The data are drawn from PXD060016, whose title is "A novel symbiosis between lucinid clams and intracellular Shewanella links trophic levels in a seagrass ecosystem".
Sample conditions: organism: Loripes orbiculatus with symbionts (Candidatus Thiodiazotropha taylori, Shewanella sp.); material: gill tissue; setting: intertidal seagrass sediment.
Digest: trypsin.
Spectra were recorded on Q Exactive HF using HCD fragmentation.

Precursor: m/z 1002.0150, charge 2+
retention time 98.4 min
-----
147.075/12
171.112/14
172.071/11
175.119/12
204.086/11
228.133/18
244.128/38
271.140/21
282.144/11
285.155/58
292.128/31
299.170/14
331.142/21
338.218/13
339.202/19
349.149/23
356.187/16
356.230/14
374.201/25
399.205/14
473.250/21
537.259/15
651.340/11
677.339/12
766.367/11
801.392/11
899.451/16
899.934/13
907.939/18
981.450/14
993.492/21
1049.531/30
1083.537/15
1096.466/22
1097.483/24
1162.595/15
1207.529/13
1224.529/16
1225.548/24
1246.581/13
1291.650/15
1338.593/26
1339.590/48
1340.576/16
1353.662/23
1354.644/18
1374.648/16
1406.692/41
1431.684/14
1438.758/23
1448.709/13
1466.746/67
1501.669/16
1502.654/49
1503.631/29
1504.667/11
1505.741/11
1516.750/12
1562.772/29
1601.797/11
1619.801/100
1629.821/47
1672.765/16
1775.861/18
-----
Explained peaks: 1619.80 is y15 | 1466.75 is b14 | 285.16 is b3 | 1629.82 is b15 | 1406.69 is y12 | 292.13 is YQ internal | 1049.53 is y9 | 1562.77 is y14 | 374.20 is y4 | 1353.66 is b13 | 349.15 is YQG internal | 1438.76 is a14 | 271.14 is NGV internal | 993.49 is precursor-17^2 | 1775.86 is y17 | 907.94 is b17^2 | 228.13 is b2 | 899.45 is b17-17^2 | 537.26 is y5 | 1291.65 is y11 | 1162.60 is y10 | 299.17 is QGL internal | 171.11 is y2-18 | 677.34 is b13^2 | 801.39 is y15-18^2 | 1505.74 is y13 | 172.07 is NG internal | 1601.80 is y15-18
Potential peptides: {"INGVGGVDEIRDQIYQGLG": "high, 99%"}
Mods: none | Chemical formula: C86H139N25O30 | Error: +1.7 ppm | Explained intensity: 53% | Cleavages seen: 13 of 18 | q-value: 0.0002 | From protein: Adenylate kinase (adk, A0A9E4U0F0) | Observed mass: 2002.015 Da | Residues the ladder does not order: I1-N2, R11-Q13, Q16-G17, L18-G19